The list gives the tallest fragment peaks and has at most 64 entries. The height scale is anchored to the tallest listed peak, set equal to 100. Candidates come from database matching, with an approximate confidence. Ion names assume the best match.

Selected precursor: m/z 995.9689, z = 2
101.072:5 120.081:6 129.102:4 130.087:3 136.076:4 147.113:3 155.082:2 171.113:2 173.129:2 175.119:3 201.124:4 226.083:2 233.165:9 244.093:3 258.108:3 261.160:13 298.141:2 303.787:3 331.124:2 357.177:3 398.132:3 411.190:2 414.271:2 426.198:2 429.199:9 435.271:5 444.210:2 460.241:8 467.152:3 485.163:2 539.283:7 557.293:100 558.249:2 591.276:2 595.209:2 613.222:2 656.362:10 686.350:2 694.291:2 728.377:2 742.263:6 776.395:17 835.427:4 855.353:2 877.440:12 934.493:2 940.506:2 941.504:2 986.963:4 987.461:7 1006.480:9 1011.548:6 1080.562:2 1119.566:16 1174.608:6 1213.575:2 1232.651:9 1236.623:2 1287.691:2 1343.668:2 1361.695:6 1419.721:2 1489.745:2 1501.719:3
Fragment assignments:
175.119,y1 +R
435.271,y3 +IF
776.395,y6 +PED
877.440,y7 +T
1006.480,y8 +E
1119.566,y9 +L
1232.651,y10 +I
1361.695,y11 +E
1489.745,y12 +Q
244.093,b2 +QD
1343.668,y11-H2O
226.083,b2-H2O
398.132,b4-NH3
485.163,b5-NH3
613.222,b6-NH3
742.263,b7-NH3
855.353,b8-NH3
101.072,a1
986.963,p-H2O(2+)
987.461,p-NH3(2+)
120.081,Imm-F
Peptide candidates:
1. QDNGSQEILETPEDIFR (prob. 90%)
Calculated monoisotopic mass: 1989.9280 Da
Error: -2.4 ppm
Matched intensity: 33%
Bonds covered: 10 of 16
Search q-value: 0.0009
Protein: FK506-binding protein 5-like (LOC116290839, A0A6P8HFQ2)
Precursor neutral mass: 1989.923 Da
Apparently also in the isolation window: FLLSDQLYANAVVPPSEK, charge 2, m/z 996.03; its peaks: y1 147.113, b2 261.160, y4 460.241, y5 557.293, y6 656.362, y9 940.506, y10 1011.548, y11 1174.608, b11 1236.623, y12 1287.691

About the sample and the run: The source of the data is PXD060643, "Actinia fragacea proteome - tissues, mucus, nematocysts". The sample was sourced from Actinia fragacea. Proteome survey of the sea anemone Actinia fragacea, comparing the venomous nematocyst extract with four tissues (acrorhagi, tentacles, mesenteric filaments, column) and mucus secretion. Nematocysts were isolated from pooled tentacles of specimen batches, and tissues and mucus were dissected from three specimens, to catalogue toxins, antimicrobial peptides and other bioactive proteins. Sample conditions: extract: SDT buffer protein extract, trypsin digest. The peptides result from digestion with trypsin. Data were collected with HCD fragmentation on Q Exactive HF.